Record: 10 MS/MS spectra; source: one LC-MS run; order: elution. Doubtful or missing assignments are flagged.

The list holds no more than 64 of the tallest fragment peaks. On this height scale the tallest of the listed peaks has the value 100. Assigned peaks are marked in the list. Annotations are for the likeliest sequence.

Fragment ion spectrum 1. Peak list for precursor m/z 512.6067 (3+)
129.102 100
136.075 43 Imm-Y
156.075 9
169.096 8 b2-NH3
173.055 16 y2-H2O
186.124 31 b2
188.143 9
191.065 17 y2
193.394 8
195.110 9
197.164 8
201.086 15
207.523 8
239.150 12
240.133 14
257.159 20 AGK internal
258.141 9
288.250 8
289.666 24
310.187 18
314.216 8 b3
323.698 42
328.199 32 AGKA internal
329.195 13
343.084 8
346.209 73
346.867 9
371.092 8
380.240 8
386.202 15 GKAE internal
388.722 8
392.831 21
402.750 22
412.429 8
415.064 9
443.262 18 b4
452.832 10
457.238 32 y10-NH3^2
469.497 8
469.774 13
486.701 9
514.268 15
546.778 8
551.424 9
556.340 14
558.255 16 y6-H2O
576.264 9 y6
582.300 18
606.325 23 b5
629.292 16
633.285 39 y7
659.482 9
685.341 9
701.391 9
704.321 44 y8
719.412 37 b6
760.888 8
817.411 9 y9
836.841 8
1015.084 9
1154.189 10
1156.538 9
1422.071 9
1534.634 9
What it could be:
  GKKEYLIAGKAEGDG | 99%
Theoretical neutral mass: 1534.7991 Da
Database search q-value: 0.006
Protein's organism: Homo sapiens
Neutral mass: 1534.798 Da
Stretches of unproven order: G1-K2, K10-G13, D14-G15

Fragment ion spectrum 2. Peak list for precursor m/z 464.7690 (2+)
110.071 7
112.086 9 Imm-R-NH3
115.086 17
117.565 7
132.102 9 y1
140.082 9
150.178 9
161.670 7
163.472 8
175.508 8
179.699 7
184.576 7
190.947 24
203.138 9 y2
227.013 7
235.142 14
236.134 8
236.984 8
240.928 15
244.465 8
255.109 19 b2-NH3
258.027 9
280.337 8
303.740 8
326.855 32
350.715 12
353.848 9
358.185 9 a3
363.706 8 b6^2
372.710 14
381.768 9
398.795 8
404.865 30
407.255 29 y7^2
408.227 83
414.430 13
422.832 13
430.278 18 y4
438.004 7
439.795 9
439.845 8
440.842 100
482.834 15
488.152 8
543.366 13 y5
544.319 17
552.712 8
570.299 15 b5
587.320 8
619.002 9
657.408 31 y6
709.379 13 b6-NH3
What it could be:
  DRNLARAL | 99%
Theoretical neutral mass: 927.5250 Da
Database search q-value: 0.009
Protein's organism: Homo sapiens
Neutral mass: 927.523 Da
Stretches of unproven order: none

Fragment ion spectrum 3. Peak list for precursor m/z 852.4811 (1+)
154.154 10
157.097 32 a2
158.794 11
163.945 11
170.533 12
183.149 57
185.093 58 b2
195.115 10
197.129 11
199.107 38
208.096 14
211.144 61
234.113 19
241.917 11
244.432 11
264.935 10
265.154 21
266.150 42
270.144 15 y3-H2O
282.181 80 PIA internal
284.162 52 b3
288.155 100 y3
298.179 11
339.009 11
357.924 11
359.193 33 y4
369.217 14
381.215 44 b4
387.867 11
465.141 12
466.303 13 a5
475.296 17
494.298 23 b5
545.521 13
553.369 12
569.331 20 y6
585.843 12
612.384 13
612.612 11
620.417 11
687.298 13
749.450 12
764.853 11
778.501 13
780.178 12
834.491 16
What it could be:
  SPVPIAPTA | 90%
Theoretical neutral mass: 851.4753 Da
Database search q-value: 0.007
Protein's organism: Homo sapiens
Neutral mass: 851.474 Da
Stretches of unproven order: S1-P2, P7-A9

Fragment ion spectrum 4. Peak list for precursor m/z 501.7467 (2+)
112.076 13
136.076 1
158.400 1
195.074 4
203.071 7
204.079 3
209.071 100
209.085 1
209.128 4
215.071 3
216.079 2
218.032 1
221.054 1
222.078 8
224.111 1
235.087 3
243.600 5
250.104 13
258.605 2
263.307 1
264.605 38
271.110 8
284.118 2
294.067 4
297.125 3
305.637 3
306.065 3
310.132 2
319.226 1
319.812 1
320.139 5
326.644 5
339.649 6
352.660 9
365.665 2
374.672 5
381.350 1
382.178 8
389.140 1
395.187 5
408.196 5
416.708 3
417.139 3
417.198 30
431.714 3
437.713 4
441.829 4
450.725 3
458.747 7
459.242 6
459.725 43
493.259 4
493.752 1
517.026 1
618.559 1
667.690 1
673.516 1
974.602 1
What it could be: not identified
Neutral mass: 1001.479 Da

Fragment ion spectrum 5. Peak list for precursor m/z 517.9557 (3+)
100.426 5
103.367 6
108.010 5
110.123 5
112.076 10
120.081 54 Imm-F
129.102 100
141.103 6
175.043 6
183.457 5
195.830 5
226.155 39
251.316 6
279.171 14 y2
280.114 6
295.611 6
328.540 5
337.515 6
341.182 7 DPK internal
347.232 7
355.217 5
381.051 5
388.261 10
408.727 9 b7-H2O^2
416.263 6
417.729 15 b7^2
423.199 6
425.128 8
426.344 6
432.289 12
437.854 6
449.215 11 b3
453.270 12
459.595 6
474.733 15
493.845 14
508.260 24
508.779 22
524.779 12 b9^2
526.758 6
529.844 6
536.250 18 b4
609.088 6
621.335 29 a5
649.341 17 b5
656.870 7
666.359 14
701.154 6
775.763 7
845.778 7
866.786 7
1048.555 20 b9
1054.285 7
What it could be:
  RYESLKGVDPKFL | 90%
Theoretical neutral mass: 1550.8457 Da
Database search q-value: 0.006
Protein's organism: Homo sapiens
Neutral mass: 1550.845 Da
Stretches of unproven order: R1-E3, K6-G7, V8-D9, P10-K11, F12-L13

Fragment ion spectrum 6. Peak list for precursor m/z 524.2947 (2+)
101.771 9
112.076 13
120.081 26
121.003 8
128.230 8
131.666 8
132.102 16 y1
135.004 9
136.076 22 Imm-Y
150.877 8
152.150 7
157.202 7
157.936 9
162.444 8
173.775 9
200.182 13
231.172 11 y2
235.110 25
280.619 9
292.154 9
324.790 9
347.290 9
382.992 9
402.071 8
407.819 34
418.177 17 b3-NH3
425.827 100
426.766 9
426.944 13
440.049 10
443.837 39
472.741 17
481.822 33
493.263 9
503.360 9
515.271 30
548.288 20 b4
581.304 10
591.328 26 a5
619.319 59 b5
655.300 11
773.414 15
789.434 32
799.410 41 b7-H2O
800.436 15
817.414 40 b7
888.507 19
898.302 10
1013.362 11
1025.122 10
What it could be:
  DRYIAPTVL | 85%
  other | 15%
Theoretical neutral mass: 1046.5760 Da
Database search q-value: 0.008
Neutral mass: 1046.575 Da
Stretches of unproven order: D1-I4, P6-T7

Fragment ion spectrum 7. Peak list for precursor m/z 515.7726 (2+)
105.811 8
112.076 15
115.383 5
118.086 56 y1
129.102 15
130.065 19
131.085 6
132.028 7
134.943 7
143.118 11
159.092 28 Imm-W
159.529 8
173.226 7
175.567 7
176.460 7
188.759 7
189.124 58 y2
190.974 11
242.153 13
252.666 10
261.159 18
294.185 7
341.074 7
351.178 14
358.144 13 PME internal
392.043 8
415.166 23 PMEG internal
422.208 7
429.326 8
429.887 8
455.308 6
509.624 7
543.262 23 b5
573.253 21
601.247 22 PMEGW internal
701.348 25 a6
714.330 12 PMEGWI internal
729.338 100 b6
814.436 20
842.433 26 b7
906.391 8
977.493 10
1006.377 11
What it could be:
  KPMEGWIAV | 85%
  other | 15%
Theoretical neutral mass: 1029.5317 Da
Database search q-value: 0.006
Protein's organism: Homo sapiens
Neutral mass: 1029.531 Da
Stretches of unproven order: K1-G5

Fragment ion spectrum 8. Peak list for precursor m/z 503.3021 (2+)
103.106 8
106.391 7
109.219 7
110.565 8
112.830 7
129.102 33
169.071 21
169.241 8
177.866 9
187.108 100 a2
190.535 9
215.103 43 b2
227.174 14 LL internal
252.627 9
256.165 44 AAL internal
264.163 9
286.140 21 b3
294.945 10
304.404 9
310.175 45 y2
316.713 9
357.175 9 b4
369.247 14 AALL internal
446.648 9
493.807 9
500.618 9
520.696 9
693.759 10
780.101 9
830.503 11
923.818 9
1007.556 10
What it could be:
  DVAALLIKY | 60%
  other | 40%
Neutral mass: 1004.590 Da

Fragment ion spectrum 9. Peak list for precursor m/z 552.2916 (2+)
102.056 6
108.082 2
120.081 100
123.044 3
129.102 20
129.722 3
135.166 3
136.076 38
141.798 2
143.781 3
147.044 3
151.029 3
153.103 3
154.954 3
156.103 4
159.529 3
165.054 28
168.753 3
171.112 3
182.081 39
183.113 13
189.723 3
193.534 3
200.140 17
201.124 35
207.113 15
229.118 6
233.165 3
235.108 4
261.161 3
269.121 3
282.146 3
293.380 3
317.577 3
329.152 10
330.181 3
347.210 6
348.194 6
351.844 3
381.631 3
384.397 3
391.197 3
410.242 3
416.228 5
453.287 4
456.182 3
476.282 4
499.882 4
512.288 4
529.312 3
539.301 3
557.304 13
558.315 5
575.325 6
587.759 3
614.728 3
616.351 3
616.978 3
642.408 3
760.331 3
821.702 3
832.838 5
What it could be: no peptide assigned
Neutral mass: 1102.569 Da

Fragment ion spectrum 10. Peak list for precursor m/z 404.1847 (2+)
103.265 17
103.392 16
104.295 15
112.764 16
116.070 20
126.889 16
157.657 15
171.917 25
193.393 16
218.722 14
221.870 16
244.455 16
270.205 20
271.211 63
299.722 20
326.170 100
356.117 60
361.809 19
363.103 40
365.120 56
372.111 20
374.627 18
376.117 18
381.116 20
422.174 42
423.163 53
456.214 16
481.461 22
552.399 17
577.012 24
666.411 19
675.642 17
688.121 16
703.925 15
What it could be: unassigned
Neutral mass: 806.355 Da

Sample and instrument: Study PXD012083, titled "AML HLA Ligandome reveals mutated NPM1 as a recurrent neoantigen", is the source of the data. Source species: Homo sapiens. The study profiles HLA class I and class II (HLA-DR) ligandomes of primary acute myeloid leukemia tumor samples and two AML cell lines to look for endogenous neoantigens from recurrent shared mutations such as NPM1. Thirteen patient PBMC samples were each measured three times with complementary acquisition methods on an Orbitrap Elite, and the cell lines were measured on a Fusion Lumos. Experimental condition: material: peripheral blood mononuclear cells; clinical group: acute myeloid leukemia; extract: HLA-bound peptides (immunoprecipitation). Measurement was carried out with no protease digestion. For these spectra the fragmentation method was HCD.